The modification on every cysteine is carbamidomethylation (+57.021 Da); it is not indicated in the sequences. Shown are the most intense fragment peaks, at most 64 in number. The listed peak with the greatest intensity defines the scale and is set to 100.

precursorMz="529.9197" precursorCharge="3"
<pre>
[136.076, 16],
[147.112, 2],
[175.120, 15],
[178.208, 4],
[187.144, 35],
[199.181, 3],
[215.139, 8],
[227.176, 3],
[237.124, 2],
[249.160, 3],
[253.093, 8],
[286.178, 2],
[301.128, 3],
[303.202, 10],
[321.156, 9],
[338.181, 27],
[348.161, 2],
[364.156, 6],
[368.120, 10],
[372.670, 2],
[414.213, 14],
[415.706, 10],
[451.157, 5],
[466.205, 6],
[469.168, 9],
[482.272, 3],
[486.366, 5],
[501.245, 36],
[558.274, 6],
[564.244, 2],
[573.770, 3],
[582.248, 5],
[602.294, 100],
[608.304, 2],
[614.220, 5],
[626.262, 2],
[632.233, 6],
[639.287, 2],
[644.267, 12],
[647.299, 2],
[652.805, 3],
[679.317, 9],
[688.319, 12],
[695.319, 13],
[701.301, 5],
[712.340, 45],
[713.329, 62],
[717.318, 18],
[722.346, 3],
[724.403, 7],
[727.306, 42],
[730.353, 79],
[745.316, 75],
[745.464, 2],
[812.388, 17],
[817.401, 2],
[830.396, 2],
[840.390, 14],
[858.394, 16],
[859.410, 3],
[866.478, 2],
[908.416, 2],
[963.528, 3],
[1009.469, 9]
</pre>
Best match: LYHDDTLQTYYR
Estimated probability: 0.99
PTMs: none
Elemental formula: C72H102N18O23
Error: +0.5 ppm
Intensity explained: 78%
Backbone bonds with an ion: 8 of 11
Interpreted peaks:
y4 602.294
y5 730.353
b6 745.316
y5-17 713.329
y5-18 712.340
b6-18 727.306
y3 501.245
int. TL-28 187.144
y2 338.181
a6 717.318
b7 858.394
immonium Y 136.076
y1 175.120
b3 414.213
b7-18 840.390
b5 644.267
int. HDD 368.120
y2-17 321.156
int. HDDT 469.168
int. TL 215.139
int. HD 253.093
b6-18^2 364.156
a2 249.160
int. YH 301.128
b5-18 626.262
y10-18^2 647.299

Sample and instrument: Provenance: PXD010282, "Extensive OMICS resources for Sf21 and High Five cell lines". Species listed for the study: Spodoptera frugiperda and Trichoplusia ni. Conditions of this sample: strain: High Five; material: cells; extract: tryptic peptides, high pH reversed-phase prefractionated; method: MaxQuant Andromeda peak list, HCD FTMS. Enzymatic digestion was performed using trypsin. Multiply charged fragments may be listed at their singly charged m/z, since the data were charge-deconvoluted.